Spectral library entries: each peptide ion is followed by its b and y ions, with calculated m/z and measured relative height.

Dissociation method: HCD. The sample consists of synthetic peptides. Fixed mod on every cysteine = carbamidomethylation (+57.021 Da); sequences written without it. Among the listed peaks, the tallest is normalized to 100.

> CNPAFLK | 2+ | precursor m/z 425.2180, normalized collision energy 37
147.113, 100% "y1" | 260.197, 69% "y2" | 275.081, 46% "b2" | 288.181, 25% "y5++" | 372.134, 4% "b3" | 407.265, 60% "y3" | 443.171, 12% "b4" | 478.302, 44% "y4" | 575.355, 77% "y5" | 689.398, 4% "y6"

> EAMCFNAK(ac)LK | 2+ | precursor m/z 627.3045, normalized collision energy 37
147.113, 35% "y1" | 201.087, 60% "b2" | 260.197, 28% "y2" | 332.127, 5% "b3" | 430.302, 47% "y3" | 461.744, 9% "y7++" | 501.340, 41% "y4" | 615.382, 69% "y5" | 762.451, 100% "y6" | 922.482, 84% "y7"
1053.522, 21% "y8"

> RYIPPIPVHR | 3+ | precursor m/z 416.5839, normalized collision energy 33
175.119, 18% "y1" | 254.653, 8% "y4++" | 265.658, 8% "b4++" | 312.178, 8% "y2" | 320.172, 3% "b2" | 411.246, 8% "y3" | 433.256, 100% "b3" | 508.299, 64% "y4" | 530.309, 3% "b4" | 621.383, 2% "y5"
718.436, 2% "y6" | 740.445, 4% "b6"

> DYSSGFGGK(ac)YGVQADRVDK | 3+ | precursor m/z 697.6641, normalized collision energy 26
147.113, 2% "y1" | 262.140, 1% "y2" | 279.098, 16% "b2" | 366.130, 5% "b3" | 494.265, 1% "y9++" | 517.309, 2% "y4" | 575.796, 2% "y10++" | 660.849, 1% "y11++" | 689.360, 7% "y12++" | 703.373, 3% "y6"
717.870, 33% "y13++" | 791.405, 16% "y14++" | 819.915, 38% "y15++" | 831.432, 4% "y7" | 863.431, 43% "y16++" | 906.947, 100% "y17++" | 930.500, 1% "y8" | 987.522, 5% "y9" | 1150.585, 4% "y10" | 1434.734, 1% "y13"

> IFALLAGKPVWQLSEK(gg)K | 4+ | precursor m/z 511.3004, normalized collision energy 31
147.113, 3% "y1" | 261.160, 87% "b2" | 303.166, 3% "y4++" | 332.197, 83% "b3" | 359.708, 5% "y5++" | 389.251, 20% "y2" | 410.228, 2% "y9+++" | 445.281, 34% "b4" | 456.289, 4% "b9++" | 495.612, 2% "y12+++"
505.823, 2% "b10++" | 516.777, 2% "y7++" | 518.293, 15% "y3" | 533.307, 4% "y13+++" | 558.365, 10% "b5" | 598.863, 3% "b11++" | 605.325, 80% "y4" | 614.838, 22% "y9++" | 629.402, 6% "b6" | 643.703, 1% "y16+++"
662.892, 2% "b12++" | 678.885, 20% "y10++" | 707.396, 42% "y11++" | 718.409, 50% "y5" | 742.915, 100% "y12++" | 799.457, 69% "y13++" | 814.519, 3% "b8" | 827.472, 5% "b15++" | 846.468, 8% "y6" | 855.999, 11% "y14++"
891.517, 4% "y15++" | 1010.640, 7% "b10" | 1032.547, 8% "y7" | 1131.616, 1% "y8" | 1196.719, 2% "b11" | 1228.668, 21% "y9"